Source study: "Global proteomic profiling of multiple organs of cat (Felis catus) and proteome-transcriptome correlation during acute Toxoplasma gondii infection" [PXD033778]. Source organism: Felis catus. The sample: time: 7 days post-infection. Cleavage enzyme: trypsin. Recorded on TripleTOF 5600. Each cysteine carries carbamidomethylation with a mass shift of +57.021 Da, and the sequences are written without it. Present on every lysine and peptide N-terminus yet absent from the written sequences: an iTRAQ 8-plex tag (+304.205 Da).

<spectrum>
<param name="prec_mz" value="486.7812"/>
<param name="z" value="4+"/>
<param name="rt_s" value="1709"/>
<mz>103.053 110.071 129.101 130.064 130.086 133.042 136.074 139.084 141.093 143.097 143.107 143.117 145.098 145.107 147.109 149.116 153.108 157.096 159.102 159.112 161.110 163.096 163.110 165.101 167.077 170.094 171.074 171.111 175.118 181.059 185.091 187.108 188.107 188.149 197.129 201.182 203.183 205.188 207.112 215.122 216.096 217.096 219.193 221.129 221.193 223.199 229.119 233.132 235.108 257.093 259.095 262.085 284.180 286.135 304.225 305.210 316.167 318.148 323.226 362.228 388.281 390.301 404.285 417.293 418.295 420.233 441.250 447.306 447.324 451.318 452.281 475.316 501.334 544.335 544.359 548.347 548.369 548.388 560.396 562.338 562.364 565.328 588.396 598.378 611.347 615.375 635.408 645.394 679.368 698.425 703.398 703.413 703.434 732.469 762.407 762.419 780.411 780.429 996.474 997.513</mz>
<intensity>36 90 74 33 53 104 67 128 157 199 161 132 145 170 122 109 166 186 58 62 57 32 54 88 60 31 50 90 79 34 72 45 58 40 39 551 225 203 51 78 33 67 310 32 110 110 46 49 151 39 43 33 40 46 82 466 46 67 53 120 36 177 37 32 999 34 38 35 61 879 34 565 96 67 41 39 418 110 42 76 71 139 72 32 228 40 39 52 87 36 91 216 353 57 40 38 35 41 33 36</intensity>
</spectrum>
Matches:
  IM(ox)NTFSVVPSPK: 0.99
Mods: oxidation on M2
Chemical formula: C74[13C]14H146N20[15N]2O24S
Monoisotopic mass: 1943.1011 Da
Precursor mass error: -2.8 ppm
Matched intensity: 30%
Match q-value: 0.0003
Observed mass: 1943.096 Da
Residues the ladder does not order: F5-V8
Interpreted peaks: y1 451.32; y2 548.37; y3 635.41; y4 732.47; b1 418.30; b2 565.33; b3 679.37; b4 780.43; b2-64 501.33; b3-64 615.38; b4-18 762.41; b6-17 997.51; a1 390.30; whole tag 305.21